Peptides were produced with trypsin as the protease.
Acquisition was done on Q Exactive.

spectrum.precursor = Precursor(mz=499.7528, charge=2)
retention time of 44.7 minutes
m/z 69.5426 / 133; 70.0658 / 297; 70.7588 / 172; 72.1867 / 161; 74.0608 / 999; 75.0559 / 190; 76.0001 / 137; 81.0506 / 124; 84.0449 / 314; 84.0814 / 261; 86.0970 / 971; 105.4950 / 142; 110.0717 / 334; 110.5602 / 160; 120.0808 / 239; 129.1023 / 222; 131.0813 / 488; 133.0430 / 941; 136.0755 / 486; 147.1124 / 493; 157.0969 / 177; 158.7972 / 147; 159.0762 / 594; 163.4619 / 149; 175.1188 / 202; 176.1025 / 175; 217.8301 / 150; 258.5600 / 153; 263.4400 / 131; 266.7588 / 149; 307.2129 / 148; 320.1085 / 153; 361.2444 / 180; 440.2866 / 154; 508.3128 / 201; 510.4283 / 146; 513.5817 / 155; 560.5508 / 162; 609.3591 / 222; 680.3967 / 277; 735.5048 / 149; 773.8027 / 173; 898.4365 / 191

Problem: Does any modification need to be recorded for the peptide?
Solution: Yes, modified as follows: carbamidomethylation on C3.

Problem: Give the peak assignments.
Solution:
74.0608	a(1)
86.0970	imm L/I
133.0430	imm C(cam)
159.0762	b(2)
147.1124	y(1)
131.0813	a(2)
680.3967	y(6)
84.0814	imm K-17
120.0808	imm F
609.3591	y(5)
129.1023	y(1)-18
508.3128	y(4)
361.2444	y(3)

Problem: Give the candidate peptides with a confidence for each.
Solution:
* TGC(+57.02)ATFTLK [99%]

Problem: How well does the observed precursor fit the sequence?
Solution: From the calculated m/z, 499.7524, an error of +0.8 ppm follows.

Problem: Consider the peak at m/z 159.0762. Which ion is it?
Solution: m/z 159.0762 = b(2); the first 2 residues (TG), charge 1+.

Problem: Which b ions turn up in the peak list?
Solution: b2.